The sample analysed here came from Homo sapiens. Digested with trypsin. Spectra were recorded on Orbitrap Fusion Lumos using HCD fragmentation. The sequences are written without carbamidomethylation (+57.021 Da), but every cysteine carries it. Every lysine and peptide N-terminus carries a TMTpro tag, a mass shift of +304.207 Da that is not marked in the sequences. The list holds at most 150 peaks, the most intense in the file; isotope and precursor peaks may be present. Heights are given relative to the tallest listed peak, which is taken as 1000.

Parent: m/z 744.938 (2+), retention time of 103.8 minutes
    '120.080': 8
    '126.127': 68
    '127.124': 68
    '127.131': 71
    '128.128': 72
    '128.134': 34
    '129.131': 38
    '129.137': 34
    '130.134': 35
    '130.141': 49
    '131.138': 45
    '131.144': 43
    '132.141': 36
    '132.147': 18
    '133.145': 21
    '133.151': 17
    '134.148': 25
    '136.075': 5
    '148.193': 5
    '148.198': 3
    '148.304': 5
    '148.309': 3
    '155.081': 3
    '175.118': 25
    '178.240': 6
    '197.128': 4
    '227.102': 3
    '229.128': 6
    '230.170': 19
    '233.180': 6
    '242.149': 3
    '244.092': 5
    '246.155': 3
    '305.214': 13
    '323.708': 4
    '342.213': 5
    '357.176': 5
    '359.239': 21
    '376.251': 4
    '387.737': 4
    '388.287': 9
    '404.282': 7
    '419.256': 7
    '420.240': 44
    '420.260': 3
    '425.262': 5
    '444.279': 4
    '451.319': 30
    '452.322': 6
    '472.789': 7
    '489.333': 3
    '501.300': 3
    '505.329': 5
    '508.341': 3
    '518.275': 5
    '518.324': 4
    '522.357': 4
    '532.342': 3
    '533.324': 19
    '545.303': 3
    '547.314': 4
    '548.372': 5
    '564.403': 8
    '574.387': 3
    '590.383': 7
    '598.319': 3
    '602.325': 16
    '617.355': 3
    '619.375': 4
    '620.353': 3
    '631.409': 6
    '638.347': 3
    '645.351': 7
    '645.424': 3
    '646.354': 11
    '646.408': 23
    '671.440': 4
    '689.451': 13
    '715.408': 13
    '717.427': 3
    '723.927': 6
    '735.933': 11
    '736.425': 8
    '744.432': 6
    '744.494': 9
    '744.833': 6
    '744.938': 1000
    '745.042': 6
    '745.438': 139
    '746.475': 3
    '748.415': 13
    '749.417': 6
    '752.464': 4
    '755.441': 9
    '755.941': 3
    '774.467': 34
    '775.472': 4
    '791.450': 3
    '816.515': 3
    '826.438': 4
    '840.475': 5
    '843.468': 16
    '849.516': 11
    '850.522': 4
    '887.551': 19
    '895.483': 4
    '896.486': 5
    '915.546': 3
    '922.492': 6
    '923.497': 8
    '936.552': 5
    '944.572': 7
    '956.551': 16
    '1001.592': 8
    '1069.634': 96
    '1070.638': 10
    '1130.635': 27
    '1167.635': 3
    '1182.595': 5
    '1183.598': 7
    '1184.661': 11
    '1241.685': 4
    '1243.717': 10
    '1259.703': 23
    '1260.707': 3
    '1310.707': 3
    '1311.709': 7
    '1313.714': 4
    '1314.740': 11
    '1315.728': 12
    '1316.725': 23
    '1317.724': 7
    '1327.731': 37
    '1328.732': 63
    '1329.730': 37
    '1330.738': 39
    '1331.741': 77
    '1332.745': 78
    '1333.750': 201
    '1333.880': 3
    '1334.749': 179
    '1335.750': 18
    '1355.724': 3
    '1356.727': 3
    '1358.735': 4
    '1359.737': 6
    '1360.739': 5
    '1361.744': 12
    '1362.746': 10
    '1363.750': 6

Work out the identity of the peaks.
175.118 = y1 +R | 246.155 = y2 +A | 359.239 = y3 +L | 545.303 = y5 +GE | 602.325 = y6 +G | 715.408 = y7 +L | 843.468 = y8 +Q | 956.551 = y9 +L | 1069.634 = y10 +L | 420.240 = b1 +D | 533.324 = b2 +L | 646.408 = b3 +L | 774.467 = b4 +Q | 887.551 = b5 +L | 944.572 = b6 +G | 1001.592 = b7 +G | 1130.635 = b8 +E | 1243.717 = b9 +L | 229.128 = y2-NH3 | 342.213 = y3-NH3 | 826.438 = y8-NH3 | 505.329 = a2 | 746.475 = a4 | 735.933 = p-H2O++ | 736.425 = p-NH3++ | 744.938 = p++ | 244.092 = internal GGE | 357.176 = internal LGGE | 305.214 = intact tag | 126.127 = tag reporter | 127.124 = tag reporter | 127.131 = tag reporter | 128.128 = tag reporter | 128.134 = tag reporter | 129.131 = tag reporter | 129.137 = tag reporter | 130.134 = tag reporter | 130.141 = tag reporter | 131.138 = tag reporter | 131.144 = tag reporter | 132.141 = tag reporter | 132.147 = tag reporter | 133.145 = tag reporter | 133.151 = tag reporter | 134.148 = tag reporter | 745.438 = p++ isotope | 775.472 = b4 isotope | 1070.638 = y10 isotope

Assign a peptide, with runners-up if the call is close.
* DLLQLGGELAR	99%

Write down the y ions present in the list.
y1, y2, y3, y5, y6, y7, y8, y9 and y10.

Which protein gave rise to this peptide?
Rootletin (CROCC, Q5TZA2), residues 320 to 330.

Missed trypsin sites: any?
Missed sites: 0.

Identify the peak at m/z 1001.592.
Ion b7 is the peak at m/z 1001.592: the first 7 residues (DLLQLGG), charge 1+.